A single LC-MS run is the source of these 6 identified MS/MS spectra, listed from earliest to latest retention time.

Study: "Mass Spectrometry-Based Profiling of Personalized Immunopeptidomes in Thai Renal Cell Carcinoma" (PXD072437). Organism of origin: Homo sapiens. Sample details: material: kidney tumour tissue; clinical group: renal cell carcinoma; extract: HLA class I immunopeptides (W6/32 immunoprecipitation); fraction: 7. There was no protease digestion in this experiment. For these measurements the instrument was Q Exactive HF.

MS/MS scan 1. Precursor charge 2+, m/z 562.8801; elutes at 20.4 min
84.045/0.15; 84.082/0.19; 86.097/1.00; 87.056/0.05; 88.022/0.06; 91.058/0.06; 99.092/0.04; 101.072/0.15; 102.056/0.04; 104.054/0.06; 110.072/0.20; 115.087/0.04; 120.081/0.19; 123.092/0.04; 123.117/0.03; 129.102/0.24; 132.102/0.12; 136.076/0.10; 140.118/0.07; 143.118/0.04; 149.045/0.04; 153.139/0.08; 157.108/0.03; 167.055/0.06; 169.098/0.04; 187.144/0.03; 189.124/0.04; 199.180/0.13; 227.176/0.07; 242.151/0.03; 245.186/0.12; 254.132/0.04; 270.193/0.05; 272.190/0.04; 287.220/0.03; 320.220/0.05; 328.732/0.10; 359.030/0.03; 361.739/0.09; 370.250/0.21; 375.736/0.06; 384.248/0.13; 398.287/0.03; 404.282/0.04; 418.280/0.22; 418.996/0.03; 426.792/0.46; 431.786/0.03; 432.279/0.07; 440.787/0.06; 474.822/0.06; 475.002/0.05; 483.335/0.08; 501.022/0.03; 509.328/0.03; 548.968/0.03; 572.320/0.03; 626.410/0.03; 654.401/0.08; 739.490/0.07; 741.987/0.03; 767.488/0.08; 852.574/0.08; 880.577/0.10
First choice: RIKQQLLLI [0.95]
Matched intensity: 44%; Order not fixed by the main ion series: R1-I2
Fragment matches: 84.045 [immonium Q-NH3] | 84.082 [immonium K-NH3] | 86.097 [immonium L/I] | 101.072 [immonium Q] | 132.102 [y1] | 227.176 [y2-H2O] | 245.186 [y2] | 270.193 [b2] | 375.736 [b6-NH3²⁺] | 384.248 [b6²⁺] | 398.287 [b3] | 431.786 [b7-H2O²⁺] | 432.279 [b7-NH3²⁺] | 440.787 [b7²⁺] | 626.410 [a5] | 654.401 [b5] | 739.490 [a6] | 767.488 [b6] | 852.574 [a7] | 880.577 [b7]

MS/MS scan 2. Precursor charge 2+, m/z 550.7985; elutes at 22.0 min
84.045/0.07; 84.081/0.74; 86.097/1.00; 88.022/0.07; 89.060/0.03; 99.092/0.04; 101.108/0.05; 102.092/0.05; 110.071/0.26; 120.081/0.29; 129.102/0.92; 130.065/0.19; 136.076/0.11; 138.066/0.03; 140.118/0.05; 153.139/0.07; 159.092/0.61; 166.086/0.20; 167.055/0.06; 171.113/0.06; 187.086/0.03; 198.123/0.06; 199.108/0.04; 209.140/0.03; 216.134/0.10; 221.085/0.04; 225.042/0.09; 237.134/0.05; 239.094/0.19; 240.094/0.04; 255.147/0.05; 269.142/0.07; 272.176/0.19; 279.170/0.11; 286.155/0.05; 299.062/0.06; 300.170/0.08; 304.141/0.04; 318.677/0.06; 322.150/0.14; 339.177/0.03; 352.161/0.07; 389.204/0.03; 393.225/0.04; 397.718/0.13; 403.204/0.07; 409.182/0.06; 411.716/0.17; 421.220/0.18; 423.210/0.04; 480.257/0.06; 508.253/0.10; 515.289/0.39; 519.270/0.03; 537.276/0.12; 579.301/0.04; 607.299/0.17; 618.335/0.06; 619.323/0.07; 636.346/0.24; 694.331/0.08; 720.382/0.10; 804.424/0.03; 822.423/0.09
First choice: KSPSHVWIF [0.95]
Matched intensity: 63%; Order not fixed by the main ion series: K1-S2, P3-H5
Fragment matches: 84.081 [immonium K-NH3] | 86.097 [immonium L/I] | 101.108 [a1] | 110.071 [immonium H] | 120.081 [immonium F] | 159.092 [immonium W] | 166.086 [y1] | 198.123 [b2-H2O] | 199.108 [b2-NH3] | 209.140 [internal-HV-CO] | 216.134 [b2] | 237.134 [internal-HV] | 269.142 [b5²⁺] | 272.176 [internal-WI-CO] | 279.170 [y2] | 286.155 [internal-VW] | 300.170 [internal-WI] | 304.141 [internal-PSH-H2O] | 318.677 [b6²⁺] | 322.150 [internal-PSH] | 403.204 [b7-NH3²⁺] | 409.182 [internal-SPSH] | 411.716 [b7²⁺] | 421.220 [internal-PSHV] | 423.210 [internal-HVW] | 519.270 [b5-H2O] | 537.276 [b5] | 607.299 [internal-PSHVW] | 618.335 [b6-H2O] | 619.323 [b6-NH3] | 636.346 [b6] | 720.382 [internal-PSHVWI] | 822.423 [b7]

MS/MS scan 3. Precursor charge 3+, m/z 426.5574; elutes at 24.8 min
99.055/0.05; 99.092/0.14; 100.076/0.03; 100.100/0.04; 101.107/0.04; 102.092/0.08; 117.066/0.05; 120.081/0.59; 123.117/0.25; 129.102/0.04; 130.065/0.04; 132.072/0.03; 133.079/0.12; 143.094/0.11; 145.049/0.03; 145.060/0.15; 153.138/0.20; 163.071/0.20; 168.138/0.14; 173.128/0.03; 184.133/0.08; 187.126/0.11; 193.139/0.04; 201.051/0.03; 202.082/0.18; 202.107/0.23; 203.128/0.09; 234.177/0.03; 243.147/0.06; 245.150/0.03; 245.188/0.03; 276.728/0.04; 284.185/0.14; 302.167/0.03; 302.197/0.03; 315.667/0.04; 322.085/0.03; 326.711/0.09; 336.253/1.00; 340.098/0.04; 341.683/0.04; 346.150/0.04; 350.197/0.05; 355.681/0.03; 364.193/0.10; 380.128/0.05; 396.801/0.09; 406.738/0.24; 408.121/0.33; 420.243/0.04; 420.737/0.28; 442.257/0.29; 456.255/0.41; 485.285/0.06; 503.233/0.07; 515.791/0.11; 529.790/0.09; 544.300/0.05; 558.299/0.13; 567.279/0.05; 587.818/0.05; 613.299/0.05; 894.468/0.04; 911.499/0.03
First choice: RRMWPLAFGSG [0.98]
Matched intensity: 31%; Order not fixed by the main ion series: R1-W4, S10-G11
Fragment matches: 120.081 [immonium F] | 145.060 [y2-H2O] | 163.071 [y2] | 202.082 [y3-H2O] | 315.667 [b4²⁺] | 355.681 [b5-NH3²⁺] | 364.193 [b5²⁺] | 420.737 [b6²⁺] | 456.255 [b7²⁺] | 529.790 [b8²⁺] | 558.299 [b9²⁺] | 613.299 [b4-NH3] | 894.468 [b7-NH3] | 911.499 [b7]

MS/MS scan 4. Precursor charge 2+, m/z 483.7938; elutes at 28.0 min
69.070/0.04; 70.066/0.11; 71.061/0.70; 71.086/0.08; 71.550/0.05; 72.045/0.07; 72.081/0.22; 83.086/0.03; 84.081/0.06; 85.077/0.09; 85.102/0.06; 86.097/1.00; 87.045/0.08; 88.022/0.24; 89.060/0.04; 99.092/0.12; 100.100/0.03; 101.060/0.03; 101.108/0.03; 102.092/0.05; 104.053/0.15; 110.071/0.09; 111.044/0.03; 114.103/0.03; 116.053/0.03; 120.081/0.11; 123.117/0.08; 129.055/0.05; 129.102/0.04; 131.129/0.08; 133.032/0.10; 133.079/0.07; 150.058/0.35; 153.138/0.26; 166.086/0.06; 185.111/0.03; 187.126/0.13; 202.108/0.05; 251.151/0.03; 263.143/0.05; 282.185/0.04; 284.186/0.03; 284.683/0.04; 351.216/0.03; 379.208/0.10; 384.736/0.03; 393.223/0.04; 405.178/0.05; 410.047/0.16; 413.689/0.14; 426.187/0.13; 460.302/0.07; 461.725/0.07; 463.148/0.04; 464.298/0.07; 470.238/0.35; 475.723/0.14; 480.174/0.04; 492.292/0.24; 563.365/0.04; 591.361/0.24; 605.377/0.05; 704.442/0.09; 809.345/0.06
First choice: VAAHLVIIM [0.85]
Matched intensity: 37%; Order not fixed by the main ion series: V1-H4
Fragment matches: 72.081 [immonium V] | 86.097 [immonium L/I] | 104.053 [immonium M] | 110.071 [immonium H] | 150.058 [y1] | 263.143 [y2] | 351.216 [a4] | 379.208 [b4] | 393.223 [internal-AAHL] | 464.298 [a5] | 492.292 [b5] | 563.365 [a6] | 591.361 [b6] | 704.442 [b7]

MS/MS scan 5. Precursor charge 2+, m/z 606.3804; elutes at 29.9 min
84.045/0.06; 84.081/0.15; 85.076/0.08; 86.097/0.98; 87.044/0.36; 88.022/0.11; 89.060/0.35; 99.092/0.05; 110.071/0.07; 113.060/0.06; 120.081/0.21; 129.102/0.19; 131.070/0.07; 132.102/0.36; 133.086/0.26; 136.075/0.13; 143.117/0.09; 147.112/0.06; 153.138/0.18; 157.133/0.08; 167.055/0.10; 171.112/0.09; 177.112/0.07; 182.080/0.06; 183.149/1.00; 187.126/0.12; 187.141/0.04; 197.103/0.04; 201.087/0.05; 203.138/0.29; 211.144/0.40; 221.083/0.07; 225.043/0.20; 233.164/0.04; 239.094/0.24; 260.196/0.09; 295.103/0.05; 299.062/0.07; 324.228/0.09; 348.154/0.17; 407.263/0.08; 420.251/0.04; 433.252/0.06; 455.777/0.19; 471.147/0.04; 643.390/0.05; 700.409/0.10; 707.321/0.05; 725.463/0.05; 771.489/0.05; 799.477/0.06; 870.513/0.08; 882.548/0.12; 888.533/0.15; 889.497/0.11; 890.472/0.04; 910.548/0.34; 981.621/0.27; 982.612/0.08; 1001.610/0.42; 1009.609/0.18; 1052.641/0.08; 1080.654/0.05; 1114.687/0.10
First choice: PILYRPVAVAL [0.99]
Matched intensity: 54%; Order not fixed by the main ion series: P6-A8
Fragment matches: 86.097 [immonium L/I] | 132.102 [y1] | 136.075 [immonium Y] | 143.117 [internal-VA-CO] | 171.112 [internal-VA] | 183.149 [a2] | 203.138 [y2] | 211.144 [b2] | 324.228 [b3] | 433.252 [internal-LYR] | 455.777 [b8²⁺] | 643.390 [b5] | 725.463 [y7] | 882.548 [a8] | 888.533 [y8] | 910.548 [b8] | 981.621 [a9] | 1001.610 [y9] | 1009.609 [b9] | 1080.654 [b10] | 1114.687 [y10]

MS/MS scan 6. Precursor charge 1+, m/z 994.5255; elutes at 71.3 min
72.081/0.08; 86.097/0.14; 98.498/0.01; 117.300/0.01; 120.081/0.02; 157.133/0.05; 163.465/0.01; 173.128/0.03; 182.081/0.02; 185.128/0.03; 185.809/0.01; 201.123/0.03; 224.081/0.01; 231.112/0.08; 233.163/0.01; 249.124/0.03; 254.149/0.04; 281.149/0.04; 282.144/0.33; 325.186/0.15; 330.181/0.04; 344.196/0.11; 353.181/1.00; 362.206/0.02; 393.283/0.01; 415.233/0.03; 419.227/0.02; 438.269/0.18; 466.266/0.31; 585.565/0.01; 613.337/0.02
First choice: (pyro)-QAVAIFTVY [0.99]
Matched intensity: 94%; Order not fixed by the main ion series: Q1-V3
Fragment matches: 72.081 [immonium V] | 86.097 [immonium L/I] | 120.081 [immonium F] | 157.133 [internal-AI-CO] | 173.128 [internal-TV-CO] | 182.081 [y1] | 185.128 [internal-AI] | 201.123 [internal-TV] | 231.112 [internal-FT-H2O] | 249.124 [internal-FT] | 254.149 [a3] | 281.149 [y2] | 282.144 [b3] | 325.186 [a4] | 344.196 [internal-IFT-H2O] | 353.181 [b4] | 362.206 [internal-IFT] | 438.269 [a5] | 466.266 [b5] | 613.337 [b6]